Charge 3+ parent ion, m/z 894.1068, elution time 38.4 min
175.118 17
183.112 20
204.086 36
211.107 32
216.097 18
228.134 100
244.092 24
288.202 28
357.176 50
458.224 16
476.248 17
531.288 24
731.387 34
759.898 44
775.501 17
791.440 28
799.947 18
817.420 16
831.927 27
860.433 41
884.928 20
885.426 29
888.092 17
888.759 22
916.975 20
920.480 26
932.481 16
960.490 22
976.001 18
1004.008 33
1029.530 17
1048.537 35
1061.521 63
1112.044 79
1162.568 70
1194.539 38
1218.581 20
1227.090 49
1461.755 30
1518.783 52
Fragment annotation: 175.12 (y(1) +R); 288.20 (y(2) +I); 531.29 (y(4) +NE); 791.44 (y(6) +FL); 920.48 (y(7) +E); 1048.54 (y(8) +Q); 1518.78 (y(12)); 759.90 (y(12)++); 860.43 (y(14)++ +SN); 916.98 (y(15)++ +I); 960.49 (y(16)++ +S); 1004.01 (y(17)++ +S); 1061.52 (y(18)++ +D); 1112.04 (y(19)++ +T); 1162.57 (y(20)++ +T); 1227.09 (y(21)++ +E); 228.13 (b(2) +LN); 357.18 (b(3) +E); 458.22 (b(4) +T); 1218.58 (y(21)-NH3++); 211.11 (b(2)-NH3); 888.09 (precursor-H2O+++); 216.10 (internal NE-CO); 244.09 (internal NE)
Best candidate: LNETTDSSISNPSTK(+57.02)QEFLNEIR 0.70

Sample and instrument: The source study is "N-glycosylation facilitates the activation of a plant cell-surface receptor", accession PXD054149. Sample source (organism): Arabidopsis thaliana. The study investigates how N-glycosylation of the plant receptor kinase MIK2 promotes recognition of SCOOP peptides and co-receptor BAK1 binding. MIK2-HA was immunopurified from transgenic Arabidopsis seedlings and its N-glycosylation sites were mapped by LC-MS/MS; a single run is provided. Recorded for this sample: material: seedlings, MIK2-HA gel band; genotype: 35S::MIK2-HA overexpression; time: 2 weeks; medium: 1/2 MS plates; extract: anti-HA immunoprecipitation, in-gel trypsin digest. The proteins underwent trypsin digestion. Fragmentation was carried out by HCD, with Orbitrap Fusion Lumos as the instrument.